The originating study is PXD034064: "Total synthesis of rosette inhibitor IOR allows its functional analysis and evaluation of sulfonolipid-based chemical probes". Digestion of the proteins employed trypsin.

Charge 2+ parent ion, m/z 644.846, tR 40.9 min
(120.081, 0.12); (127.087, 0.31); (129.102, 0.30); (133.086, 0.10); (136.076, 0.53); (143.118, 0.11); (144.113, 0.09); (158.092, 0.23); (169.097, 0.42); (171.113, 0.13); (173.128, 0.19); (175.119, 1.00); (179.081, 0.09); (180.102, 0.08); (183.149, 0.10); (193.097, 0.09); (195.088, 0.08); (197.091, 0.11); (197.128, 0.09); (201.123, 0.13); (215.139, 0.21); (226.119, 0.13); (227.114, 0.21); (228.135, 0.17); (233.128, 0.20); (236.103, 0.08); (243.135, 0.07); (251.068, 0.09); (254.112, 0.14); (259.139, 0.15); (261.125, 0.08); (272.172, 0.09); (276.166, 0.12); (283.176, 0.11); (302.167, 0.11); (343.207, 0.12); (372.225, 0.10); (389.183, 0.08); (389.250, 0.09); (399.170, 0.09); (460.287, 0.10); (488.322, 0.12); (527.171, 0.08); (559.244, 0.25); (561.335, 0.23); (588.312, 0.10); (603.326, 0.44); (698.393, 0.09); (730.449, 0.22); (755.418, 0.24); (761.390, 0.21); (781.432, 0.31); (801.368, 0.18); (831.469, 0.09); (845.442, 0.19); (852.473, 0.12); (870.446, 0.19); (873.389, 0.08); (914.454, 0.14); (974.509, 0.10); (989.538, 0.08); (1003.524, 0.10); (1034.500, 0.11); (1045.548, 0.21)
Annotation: 175.12 [y1], 276.17 [y2], 488.32 [y4], 730.45 [y6], 974.51 [y8], 1045.55 [y9], 559.24 [b5], 801.37 [b7], 914.45 [b8], 158.09 [y1-NH3], 259.14 [y2-NH3], 227.11 [b2-NH3]
Candidate: SRAEDLELVTR (99%)
Molecular formula: C53H93N17O20
Calculated monoisotopic mass: 1287.6783 Da
Bond coverage: 7 of 10
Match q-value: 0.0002
Source protein: THO complex subunit 5 (PTSG_12465, F2UFM3)
Organism: Salpingoeca rosetta
Precursor neutral mass: 1287.677 Da
Order not fixed by the main ion series: S1-R2, E4-D5, L6-E7